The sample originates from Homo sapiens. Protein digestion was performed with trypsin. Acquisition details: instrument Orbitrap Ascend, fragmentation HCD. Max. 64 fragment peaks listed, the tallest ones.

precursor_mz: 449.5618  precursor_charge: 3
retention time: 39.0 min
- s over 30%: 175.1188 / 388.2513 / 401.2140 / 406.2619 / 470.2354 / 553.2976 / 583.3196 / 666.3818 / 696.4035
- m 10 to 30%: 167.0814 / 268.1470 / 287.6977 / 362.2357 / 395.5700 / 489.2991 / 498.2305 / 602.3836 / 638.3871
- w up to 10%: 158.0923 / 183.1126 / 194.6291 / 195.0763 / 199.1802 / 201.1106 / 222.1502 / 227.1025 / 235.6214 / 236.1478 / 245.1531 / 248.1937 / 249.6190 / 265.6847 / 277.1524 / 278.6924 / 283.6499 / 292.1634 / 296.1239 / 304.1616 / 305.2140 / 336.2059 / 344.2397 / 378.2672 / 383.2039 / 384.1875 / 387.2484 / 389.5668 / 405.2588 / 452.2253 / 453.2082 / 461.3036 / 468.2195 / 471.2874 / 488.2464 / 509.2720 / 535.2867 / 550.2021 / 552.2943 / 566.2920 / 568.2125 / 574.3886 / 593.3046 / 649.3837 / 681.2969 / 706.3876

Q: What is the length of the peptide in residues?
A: It contains 8 residues.

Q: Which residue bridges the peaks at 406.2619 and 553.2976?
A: Observed difference: 147.0357. Matching residue: methionine (M) with oxidation. Residue mass: 147.0354.

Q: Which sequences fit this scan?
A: (tmtpro)-TM(ox)IIS(ph)PER 99%

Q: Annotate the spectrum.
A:
158.0923 y1-NH3
175.1188 y1
201.1106 y3++
227.1025 int. PE
235.6214 y4-H3PO4++
292.1634 y5-H3PO4++
304.1616 y2
305.2140 tag ion
378.2672 a1
383.2039 y3-H2O
384.1875 y3-NH3
401.2140 y3
406.2619 b1
470.2354 y4-H3PO4
489.2991 b2-CH4SO
535.2867 b2-H2O
550.2021 y4-H2O
553.2976 b2
568.2125 y4
583.3196 y5-H3PO4
602.3836 b3-CH4SO
638.3871 a3
666.3818 b3
681.2969 y5
696.4035 y6-H3PO4

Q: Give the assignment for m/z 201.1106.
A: The peak at m/z 201.1106 is the ion y3++, which here means the last 3 residues (PER), charge 2+.